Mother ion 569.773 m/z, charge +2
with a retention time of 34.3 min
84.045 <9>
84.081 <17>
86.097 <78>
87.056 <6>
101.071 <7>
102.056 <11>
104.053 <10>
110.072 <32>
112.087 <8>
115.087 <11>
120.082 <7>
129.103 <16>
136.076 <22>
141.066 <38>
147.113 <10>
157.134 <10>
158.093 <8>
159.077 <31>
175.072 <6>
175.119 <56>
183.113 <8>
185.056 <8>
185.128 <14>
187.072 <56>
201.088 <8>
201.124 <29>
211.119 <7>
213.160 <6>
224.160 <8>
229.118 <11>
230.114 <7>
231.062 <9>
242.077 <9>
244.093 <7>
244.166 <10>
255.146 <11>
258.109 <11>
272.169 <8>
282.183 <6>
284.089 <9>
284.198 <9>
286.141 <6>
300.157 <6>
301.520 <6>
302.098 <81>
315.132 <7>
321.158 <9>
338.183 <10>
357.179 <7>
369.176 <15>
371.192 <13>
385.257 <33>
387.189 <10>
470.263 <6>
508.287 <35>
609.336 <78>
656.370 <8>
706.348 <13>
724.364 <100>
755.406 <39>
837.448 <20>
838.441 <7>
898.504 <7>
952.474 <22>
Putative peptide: ADDLDTGLYR (confidence 0.99)
Elemental formula: C48H75N13O19
Intensity explained: 59%
Bond coverage: 7 of 9
Stretches of unproven order: A1-D2, G7-L8
Interpreted peaks: 86.097 immonium L/I | 112.087 immonium R-NH3 | 136.076 immonium Y | 158.093 y1-NH3 | 159.077 a2 | 175.119 y1 | 187.072 b2 | 201.124 int(DL-CO) | 229.118 int(DL) | 231.062 int(DD) | 284.089 b3-H2O | 302.098 b3 | 321.158 y2-NH3 | 338.183 y2 | 387.189 int(LDTG) | 508.287 y4 | 609.336 y5 | 706.348 y6-H2O | 724.364 y6 | 837.448 y7 | 952.474 y8

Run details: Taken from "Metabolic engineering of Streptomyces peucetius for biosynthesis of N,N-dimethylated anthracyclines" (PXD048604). The sample was obtained from Streptomyces peucetius subsp. caesius. The sample was digested using trypsin. Which instrument and fragmentation? Q Exactive HF and HCD.